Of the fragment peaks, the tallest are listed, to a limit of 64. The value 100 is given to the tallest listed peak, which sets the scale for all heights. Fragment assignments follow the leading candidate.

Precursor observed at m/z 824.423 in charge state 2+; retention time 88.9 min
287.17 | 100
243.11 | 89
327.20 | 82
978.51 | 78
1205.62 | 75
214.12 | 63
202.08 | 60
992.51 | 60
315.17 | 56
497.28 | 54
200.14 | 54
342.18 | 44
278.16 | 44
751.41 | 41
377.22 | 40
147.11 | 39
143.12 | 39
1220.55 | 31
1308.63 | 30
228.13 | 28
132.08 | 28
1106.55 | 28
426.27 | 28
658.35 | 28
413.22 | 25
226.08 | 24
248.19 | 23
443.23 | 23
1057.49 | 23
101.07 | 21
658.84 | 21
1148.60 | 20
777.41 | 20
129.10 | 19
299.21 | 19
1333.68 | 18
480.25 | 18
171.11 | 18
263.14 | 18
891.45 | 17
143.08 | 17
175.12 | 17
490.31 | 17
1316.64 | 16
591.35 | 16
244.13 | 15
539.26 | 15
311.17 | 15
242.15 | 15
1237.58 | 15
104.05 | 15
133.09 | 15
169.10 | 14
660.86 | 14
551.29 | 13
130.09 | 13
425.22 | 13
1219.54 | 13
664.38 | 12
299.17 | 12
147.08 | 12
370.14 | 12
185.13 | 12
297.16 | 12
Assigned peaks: 287.17 [a4+] | 243.11 [QGG internal] | 1205.62 [y12+] | 202.08 [b3+] | 315.17 [b4+] | 278.16 [y2+] | 377.22 [y3+] | 147.11 [y1+] | 228.13 [GGI internal] | 658.35 [y13-H2O++] | 443.23 [b5+] | 1057.49 [b12+] | 101.07 [immonium Q] | 658.84 [y13-NH3++] | 1148.60 [y11+] | 129.10 [y1-H2O+] | 1333.68 [y13+] | 891.45 [y8+] | 490.31 [y4+] | 1316.64 [y13-NH3+] | 591.35 [y5+] | 539.26 [b7-H2O+] | 104.05 [immonium M] | 130.09 [y1-NH3+] | 425.22 [b5-H2O+] | 299.17 [GIQ internal] | 297.16 [b4-H2O+]
Best hit: SGGIQGGISNGETIVMK
Reliability: 99%
Other candidates: -
Mods: none
Calculated mass: 1646.8298 Da
Protein match: Chorismate synthase (AXG93_1154s1170, A0A176WSY8)
Position in protein: 346-362
Neutral mass: 1646.831 Da

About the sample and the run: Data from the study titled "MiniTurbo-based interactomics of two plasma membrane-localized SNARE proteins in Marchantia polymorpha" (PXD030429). organism=Marchantia polymorpha. Digestion of the proteins employed trypsin. Instrument: Q Exactive, HCD.